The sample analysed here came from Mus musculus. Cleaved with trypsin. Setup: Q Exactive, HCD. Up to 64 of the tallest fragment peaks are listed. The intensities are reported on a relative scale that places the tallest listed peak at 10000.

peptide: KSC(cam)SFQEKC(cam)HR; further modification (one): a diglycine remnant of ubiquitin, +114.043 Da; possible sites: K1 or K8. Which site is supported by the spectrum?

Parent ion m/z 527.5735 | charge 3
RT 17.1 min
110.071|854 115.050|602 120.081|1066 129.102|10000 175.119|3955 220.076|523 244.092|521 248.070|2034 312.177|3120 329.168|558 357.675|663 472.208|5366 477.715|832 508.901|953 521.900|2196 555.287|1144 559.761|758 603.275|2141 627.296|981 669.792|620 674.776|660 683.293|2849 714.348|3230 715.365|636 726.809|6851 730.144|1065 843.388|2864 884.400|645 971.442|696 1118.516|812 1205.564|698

The modification is on K8: KSC(cam)SFQEK(gg)C(cam)HR. Compatible with y4 at 714.348, y10(2+) at 726.809 and y5 at 843.388: K8. Not compatible: K1.

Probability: 0.99
Interpreted peaks:
ion	m/z
y1	175.119
y2	312.177
y3	472.208
y4	714.348
y4(2+)	357.675
y5	843.388
y6	971.442
y7	1118.516
y7(2+)	559.761
y8(2+)	603.275
y9(2+)	683.293
y10(2+)	726.809
y6-NH3(2+)	477.715
y9-NH3(2+)	674.776
p-NH3(3+)	521.900
int(SC(cam)-CO)	220.076
int(SC(cam))	248.070
imm H	110.071
imm F	120.081